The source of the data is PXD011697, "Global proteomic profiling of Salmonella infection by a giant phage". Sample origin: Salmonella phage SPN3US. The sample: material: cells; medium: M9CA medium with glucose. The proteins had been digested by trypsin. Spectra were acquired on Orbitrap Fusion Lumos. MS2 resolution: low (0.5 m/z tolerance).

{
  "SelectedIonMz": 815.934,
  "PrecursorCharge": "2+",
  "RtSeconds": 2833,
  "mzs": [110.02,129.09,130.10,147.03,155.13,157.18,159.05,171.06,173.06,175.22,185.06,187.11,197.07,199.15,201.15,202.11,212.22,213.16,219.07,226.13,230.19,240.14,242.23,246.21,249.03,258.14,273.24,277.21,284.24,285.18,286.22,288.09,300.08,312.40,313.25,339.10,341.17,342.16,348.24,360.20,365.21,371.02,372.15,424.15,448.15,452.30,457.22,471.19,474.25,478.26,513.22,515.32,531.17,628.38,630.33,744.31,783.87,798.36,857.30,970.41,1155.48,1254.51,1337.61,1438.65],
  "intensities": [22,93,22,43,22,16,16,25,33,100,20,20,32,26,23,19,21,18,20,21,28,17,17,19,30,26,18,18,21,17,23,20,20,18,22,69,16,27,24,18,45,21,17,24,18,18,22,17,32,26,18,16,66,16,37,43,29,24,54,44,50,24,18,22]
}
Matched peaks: 175.22 (y1 +R); 474.25 (y4 +PSD); 531.17 (y5 +G); 630.33 (y6 +V); 744.31 (y7 +N); 857.30 (y8 +L); 970.41 (y9 +L); 1155.48 (y11 +GQ); 230.19 (b2 +KT); 513.22 (y5-H2O); 212.22 (b2-H2O); 515.32 (b5-H2O); 1438.65 (b14-H2O); 448.15 (a4); 360.20 (b3-NH3 or y3-NH3); 1254.51 (y12 or b12)
Best candidate: KTM(ox)VGQLLNVGPSDR
Est. probability: 0.98
Calculated monoisotopic mass: 1629.8508 Da; Cleavages seen: 9 of 14